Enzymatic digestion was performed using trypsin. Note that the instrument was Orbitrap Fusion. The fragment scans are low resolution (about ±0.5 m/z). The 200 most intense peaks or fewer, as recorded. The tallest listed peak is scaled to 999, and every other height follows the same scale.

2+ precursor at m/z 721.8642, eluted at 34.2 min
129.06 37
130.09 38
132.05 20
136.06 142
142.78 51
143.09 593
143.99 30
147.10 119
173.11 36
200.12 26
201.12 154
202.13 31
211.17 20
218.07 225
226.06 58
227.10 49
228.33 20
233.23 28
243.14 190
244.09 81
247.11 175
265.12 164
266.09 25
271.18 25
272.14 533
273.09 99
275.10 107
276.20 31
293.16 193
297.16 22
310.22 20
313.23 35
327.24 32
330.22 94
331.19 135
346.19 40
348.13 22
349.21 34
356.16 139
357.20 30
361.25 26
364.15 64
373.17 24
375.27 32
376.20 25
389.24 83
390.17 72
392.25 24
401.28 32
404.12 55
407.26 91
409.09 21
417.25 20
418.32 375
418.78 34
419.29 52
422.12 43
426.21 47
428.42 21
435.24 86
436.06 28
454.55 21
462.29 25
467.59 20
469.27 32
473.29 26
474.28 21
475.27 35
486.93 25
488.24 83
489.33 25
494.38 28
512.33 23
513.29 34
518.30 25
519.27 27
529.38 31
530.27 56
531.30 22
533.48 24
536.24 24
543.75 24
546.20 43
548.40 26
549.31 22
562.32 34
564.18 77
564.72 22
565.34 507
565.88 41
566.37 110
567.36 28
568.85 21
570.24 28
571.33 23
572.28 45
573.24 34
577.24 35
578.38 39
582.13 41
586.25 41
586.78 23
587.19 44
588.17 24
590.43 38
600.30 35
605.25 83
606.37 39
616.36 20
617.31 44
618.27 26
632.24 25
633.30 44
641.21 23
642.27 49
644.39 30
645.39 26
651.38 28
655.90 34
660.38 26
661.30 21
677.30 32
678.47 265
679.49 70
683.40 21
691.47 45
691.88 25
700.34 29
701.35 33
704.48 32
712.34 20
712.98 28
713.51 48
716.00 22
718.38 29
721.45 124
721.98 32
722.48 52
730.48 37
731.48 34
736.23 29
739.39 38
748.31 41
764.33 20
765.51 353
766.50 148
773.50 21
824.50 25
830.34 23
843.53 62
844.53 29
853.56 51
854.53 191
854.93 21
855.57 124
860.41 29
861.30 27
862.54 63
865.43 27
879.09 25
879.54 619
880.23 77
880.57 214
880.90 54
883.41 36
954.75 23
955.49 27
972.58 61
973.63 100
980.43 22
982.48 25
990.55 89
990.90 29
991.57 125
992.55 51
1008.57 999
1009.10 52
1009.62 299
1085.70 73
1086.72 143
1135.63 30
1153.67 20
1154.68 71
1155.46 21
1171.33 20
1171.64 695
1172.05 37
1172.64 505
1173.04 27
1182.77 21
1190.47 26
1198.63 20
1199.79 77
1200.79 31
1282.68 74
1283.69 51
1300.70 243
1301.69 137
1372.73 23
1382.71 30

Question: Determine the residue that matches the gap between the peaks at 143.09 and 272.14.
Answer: Delta = 129.05; match: glutamate (E) (residue mass 129.04).

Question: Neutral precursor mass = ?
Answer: 1441.714 Da, i.e. (m/z − 1.00728) × 2.

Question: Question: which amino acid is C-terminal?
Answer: The residue is lysine (K).

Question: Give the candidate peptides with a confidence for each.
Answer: AAEYENSIFSLAK (99%)

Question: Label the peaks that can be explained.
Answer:
y9	1008.57
y10	1171.64
y8	879.54
b2	143.09
b3	272.14
y5	565.34
y4	418.32
y7	765.51
y6	678.47
y11	1300.70
y2	218.07
y2-NH3	201.12
y7 isotope	766.50
imm. Y	136.06
y11 isotope	1301.69
y3	331.19
y9-NH3	991.57
y1	147.10
a4	407.26
y9-H2O	990.55
b4	435.24
b5	564.18
y11-H2O	1282.68
y6 isotope	679.49
y8-NH3	862.54
y9-NH3 isotope	992.55
b7-NH3	748.31
y1-NH3	130.09
y3-H2O	313.23
y4-NH3	401.28
b8-H2O	860.41
b4 isotope	436.06
y5-NH3	548.40
a5	536.24
y10-H2O	1153.67
b4-H2O	417.25

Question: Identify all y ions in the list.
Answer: y1, y2, y3, y4, y5, y6, y7, y8, y9, y10 and y11.

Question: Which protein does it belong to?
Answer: A-type ATP synthase subunit D (atpD, A9A2Q8), residues 145 to 157.

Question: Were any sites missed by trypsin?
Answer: None were missed.